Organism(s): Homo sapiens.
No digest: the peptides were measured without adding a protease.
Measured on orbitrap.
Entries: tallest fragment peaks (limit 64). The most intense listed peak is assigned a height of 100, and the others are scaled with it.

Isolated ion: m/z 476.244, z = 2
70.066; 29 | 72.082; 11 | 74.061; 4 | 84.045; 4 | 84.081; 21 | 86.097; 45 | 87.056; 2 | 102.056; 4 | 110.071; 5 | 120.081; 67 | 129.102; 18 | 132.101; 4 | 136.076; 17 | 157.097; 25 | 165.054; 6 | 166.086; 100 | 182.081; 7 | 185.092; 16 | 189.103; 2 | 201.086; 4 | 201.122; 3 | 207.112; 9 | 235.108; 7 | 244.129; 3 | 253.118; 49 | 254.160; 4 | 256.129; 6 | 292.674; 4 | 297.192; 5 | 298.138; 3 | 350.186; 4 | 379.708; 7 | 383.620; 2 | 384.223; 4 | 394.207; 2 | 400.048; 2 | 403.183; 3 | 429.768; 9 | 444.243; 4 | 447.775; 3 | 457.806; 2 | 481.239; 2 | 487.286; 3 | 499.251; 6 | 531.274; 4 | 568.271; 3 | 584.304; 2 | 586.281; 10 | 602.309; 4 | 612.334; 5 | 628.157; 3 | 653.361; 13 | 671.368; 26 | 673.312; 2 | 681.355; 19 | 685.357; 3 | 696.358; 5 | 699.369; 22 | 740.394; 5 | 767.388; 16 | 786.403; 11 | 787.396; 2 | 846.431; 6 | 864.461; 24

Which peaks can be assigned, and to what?
y(1) +F 166.086; y(2) +S 253.118; y(5) +DSL 568.271; y(6) +K 696.358; y(7) +A 767.388; y(8) +P 864.461; b(2) +SP 185.092; b(3) +A 256.129; b(4) +K 384.223; b(5) +D 499.251; b(6) +S 586.281; b(7) +L 699.369; b(7)^2 350.186; b(8) +S 786.403; y(2)-18 235.108; y(8)-18 846.431; b(5)-18 481.239; b(7)-18 681.355; a(2) 157.097; a(7) 671.368; SL internal 201.122; KD internal 244.129; PAK internal 297.192; DSLS internal 403.183; KDSL internal 444.243; PAKDSL internal 612.334; immonium P 70.066; immonium K-17 84.081; immonium L/I 86.097; immonium F 120.081

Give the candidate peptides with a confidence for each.
SPAKDSLSF, near certain, 99%

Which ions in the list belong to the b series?
b2, b3, b4, b5, b6, b7 and b8.

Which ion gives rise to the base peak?
m/z 166.086 is assigned as y(1), that is, the last residue (F), charge 1+.

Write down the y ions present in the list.
y1, y2, y5, y6, y7 and y8.